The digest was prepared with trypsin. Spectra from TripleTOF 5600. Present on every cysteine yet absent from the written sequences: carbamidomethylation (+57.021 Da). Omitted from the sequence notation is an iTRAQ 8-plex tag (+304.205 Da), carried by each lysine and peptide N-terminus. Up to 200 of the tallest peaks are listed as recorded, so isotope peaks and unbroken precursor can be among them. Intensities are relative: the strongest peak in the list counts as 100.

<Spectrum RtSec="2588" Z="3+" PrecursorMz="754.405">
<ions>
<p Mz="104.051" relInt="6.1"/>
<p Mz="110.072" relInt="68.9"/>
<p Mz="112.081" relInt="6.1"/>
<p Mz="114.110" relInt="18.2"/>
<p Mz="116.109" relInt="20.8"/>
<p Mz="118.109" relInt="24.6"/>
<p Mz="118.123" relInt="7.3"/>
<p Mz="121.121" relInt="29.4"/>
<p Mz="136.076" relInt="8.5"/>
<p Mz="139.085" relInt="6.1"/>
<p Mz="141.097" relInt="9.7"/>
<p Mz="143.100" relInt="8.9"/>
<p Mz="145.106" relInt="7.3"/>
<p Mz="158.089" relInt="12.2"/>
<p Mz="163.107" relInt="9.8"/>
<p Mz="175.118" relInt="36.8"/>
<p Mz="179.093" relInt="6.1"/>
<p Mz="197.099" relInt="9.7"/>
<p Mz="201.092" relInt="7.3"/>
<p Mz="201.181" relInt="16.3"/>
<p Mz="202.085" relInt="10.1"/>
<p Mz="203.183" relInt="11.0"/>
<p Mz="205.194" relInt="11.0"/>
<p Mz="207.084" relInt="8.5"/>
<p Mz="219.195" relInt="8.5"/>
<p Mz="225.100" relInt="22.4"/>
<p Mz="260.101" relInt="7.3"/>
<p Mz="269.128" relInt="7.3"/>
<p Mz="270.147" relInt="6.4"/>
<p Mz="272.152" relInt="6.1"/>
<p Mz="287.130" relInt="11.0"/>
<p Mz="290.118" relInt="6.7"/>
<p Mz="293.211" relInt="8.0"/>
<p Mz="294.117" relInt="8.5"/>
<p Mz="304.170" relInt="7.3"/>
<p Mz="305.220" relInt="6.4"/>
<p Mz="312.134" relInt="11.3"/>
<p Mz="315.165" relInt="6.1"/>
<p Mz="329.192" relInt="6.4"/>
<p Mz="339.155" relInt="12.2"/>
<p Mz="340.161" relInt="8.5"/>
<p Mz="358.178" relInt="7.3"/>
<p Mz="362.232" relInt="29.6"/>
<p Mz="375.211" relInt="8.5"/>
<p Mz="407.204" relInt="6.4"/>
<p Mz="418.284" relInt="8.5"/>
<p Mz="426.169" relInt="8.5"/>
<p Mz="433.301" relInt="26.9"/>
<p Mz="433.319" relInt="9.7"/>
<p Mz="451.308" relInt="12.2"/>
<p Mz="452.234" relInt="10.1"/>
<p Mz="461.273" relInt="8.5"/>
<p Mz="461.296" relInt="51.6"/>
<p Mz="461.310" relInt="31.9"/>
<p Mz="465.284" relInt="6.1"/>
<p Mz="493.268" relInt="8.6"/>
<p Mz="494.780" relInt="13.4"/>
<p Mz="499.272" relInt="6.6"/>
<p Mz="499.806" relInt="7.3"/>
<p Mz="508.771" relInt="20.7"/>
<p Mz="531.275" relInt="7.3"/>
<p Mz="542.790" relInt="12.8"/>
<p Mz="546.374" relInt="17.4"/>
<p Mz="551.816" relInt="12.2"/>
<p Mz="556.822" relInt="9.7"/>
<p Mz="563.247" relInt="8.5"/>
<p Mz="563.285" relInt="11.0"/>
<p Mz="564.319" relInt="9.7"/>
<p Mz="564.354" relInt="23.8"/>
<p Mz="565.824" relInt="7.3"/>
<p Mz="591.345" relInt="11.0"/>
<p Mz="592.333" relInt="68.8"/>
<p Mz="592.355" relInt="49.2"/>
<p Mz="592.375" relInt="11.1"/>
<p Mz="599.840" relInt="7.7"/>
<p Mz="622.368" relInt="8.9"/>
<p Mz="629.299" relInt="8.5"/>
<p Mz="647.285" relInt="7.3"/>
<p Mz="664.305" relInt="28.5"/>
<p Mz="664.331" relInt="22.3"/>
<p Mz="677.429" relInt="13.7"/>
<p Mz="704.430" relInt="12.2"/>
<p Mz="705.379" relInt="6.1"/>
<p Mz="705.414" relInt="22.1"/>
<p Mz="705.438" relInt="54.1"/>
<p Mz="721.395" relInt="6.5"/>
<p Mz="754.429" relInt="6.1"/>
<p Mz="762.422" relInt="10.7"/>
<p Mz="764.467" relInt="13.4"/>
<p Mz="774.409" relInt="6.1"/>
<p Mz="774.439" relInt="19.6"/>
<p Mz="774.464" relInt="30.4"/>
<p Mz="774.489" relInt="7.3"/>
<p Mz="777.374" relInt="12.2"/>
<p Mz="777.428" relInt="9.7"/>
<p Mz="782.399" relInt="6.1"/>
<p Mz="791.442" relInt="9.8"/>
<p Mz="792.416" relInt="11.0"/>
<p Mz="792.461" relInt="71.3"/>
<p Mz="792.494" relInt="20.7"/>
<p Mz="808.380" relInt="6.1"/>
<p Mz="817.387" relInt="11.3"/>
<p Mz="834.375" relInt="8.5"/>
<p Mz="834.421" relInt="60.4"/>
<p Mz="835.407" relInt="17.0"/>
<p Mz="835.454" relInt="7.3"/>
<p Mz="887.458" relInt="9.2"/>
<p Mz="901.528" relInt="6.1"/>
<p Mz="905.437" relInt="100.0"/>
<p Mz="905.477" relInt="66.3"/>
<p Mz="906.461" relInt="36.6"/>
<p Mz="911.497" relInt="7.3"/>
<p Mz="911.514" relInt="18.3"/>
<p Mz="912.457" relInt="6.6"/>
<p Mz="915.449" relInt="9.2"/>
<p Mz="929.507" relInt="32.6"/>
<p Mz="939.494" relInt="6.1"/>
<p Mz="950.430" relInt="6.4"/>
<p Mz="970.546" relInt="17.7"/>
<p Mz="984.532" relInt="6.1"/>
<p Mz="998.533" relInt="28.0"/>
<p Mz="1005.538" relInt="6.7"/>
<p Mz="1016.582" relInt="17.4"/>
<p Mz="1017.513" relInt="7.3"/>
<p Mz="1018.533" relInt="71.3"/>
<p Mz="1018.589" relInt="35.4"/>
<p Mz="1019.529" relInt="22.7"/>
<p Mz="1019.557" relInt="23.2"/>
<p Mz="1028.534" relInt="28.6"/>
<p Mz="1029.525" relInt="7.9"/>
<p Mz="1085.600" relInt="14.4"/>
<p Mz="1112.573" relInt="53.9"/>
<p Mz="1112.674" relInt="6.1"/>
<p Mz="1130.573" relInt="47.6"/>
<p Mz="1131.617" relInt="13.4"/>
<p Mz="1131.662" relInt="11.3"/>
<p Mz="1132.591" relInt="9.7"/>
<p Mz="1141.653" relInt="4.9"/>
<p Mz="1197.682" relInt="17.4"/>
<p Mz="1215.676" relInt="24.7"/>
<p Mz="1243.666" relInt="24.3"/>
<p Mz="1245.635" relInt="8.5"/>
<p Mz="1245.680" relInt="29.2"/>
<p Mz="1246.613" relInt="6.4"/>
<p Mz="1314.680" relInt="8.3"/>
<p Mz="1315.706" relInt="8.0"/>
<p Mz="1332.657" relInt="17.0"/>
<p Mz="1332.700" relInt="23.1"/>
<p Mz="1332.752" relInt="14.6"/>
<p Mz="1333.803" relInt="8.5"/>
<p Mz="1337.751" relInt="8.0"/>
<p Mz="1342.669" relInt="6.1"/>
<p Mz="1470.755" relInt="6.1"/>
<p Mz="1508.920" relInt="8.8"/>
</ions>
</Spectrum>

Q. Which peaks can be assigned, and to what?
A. 175.118 = y1; 563.247 = y5; 664.305 = y6; 777.374 = y7; 834.421 = y8; 905.437 = y9; 1018.533 = y10; 1131.617 = y11; 1245.680 = y12; 1332.700 = y13; 362.232 = b1; 461.296 = b2; 592.333 = b3; 705.438 = b4; 792.461 = b5; 929.507 = b6; 508.771 = b7++; 1130.573 = b8; 1243.666 = b9; 158.089 = y1-NH3; 287.130 = y2-NH3; 647.285 = y6-NH3; 817.387 = y8-NH3; 887.458 = y9-H2O; 1314.680 = y13-H2O; 774.439 = b5-H2O; 911.514 = b6-H2O; 998.533 = b7-H2O; 1112.573 = b8-H2O; 433.301 = a2; 564.354 = a3; 677.429 = a4; 1215.676 = a9; 315.165 = int. SNI; 426.169 = int. SHSN; 104.051 = imm(M); 110.072 = imm(H); 114.110 = reporter ion; 116.109 = reporter ion; 118.109 = reporter ion; 118.123 = reporter ion; 121.121 = reporter ion; 1019.529 = y10 isotope

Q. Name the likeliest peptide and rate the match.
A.
1. GVMISHSNIIAGITGMAER: 99%

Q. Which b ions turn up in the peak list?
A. b1, b2, b3, b4, b5, b6, b7, b8 and b9.

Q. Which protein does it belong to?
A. long-chain-fatty-acid--CoA ligase (ACSL3, A0ABI7ZPK7), residues 320 to 338.